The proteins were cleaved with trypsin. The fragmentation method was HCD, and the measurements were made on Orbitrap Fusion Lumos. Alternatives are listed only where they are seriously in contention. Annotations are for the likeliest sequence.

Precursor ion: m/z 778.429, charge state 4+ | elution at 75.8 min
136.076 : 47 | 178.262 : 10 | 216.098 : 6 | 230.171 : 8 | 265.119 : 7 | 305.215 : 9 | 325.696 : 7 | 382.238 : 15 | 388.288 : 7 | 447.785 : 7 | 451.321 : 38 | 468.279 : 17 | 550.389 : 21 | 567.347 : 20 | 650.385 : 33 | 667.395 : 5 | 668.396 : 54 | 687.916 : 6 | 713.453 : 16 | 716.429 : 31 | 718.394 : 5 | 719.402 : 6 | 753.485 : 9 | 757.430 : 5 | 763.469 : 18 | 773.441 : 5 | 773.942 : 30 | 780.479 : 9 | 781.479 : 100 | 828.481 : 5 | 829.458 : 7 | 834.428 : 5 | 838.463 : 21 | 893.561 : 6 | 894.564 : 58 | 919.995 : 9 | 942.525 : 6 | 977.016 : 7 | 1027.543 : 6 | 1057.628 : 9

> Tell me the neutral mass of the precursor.
Take the m/z, subtract 1.00728, multiply what remains by 4, and you get 3109.687 Da.

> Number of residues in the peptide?
Residue count: 18.

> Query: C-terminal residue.
K (lysine).

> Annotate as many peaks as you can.
451.321 (y1 +K[TMTpro]) | 550.389 (y2 +V) | 713.453 (y3 +Y) | 828.481 (y4 +D) | 942.525 (y5 +N) | 687.916 (y6 2+ +K[TMTpro]) | 716.429 (y7 2+ +G) | 773.942 (y8 2+ +N[Deamidated]) | 838.463 (y9 2+ +E) | 919.995 (y10 2+ +Y) | 977.016 (y11 2+ +N) | 1027.543 (y12 2+ +T) | 468.279 (b1 +[TMTpro]-Y) | 567.347 (b2 +V) | 668.396 (b3 +T) | 781.479 (b4 +L) | 894.564 (b5 +I) | 1057.628 (b6 +Y) | 829.458 (y9-H2O 2+) | 650.385 (b3-H2O) | 763.469 (b4-H2O) | 753.485 (a4) | 216.098 (internal TN) | 265.119 (internal YT) | 719.402 (internal N[Deamidated]GK[TMTpro]N) | 136.076 (Y immonium) | 305.215 (intact tag)

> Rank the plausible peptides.
[TMTpro]-YVTLIYTNYEN[Deamidated]GK[TMTpro]NDYVK[TMTpro] [confident]

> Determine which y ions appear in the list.
y1, y2, y3, y4, y5, y6, y7, y8, y9, y10, y11 and y12.

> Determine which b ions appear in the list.
b1, b2, b3, b4, b5 and b6.

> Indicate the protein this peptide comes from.
Glutathione S-transferase P 1 (Gstp1, P19157), residues 104 to 121.